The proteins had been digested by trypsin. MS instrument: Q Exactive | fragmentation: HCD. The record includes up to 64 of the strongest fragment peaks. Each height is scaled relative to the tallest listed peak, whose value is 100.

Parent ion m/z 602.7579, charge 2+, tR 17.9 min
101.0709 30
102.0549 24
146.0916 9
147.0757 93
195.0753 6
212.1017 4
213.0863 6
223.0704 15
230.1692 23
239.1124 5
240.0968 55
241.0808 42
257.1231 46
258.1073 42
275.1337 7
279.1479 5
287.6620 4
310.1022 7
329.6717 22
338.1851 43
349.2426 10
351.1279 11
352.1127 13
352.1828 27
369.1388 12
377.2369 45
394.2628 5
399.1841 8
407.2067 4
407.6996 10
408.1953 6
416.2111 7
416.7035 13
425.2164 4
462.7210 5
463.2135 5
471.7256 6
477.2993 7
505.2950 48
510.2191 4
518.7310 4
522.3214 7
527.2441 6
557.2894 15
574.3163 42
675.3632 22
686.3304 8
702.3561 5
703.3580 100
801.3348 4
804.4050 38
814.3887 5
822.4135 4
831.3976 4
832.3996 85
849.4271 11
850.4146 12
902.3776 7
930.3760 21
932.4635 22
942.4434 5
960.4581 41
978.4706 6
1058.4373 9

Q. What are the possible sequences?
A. [TMT6plex]-FQS[Phospho]EEQQ - 99%

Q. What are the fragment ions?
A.
- 147.0757: y1
- 275.1337: y2
- 377.2369: b1
- 505.2950: b2
- 801.3348: b4
- 930.3760: b5
- 1058.4373: b6
- 257.1231: y2-H2O
- 258.1073: y2-NH3
- 574.3163: b3-H3PO4
- 703.3580: b4-H3PO4
- 832.3996: b5-H3PO4
- 960.4581: b6-H3PO4
- 349.2426: a1
- 477.2993: a2
- 902.3776: a5
- 101.0709: Q immonium
- 102.0549: E immonium
- 230.1692: whole tag

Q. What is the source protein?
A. Beta-casein (CSN2, P02666, Bos taurus), residues 48 to 54.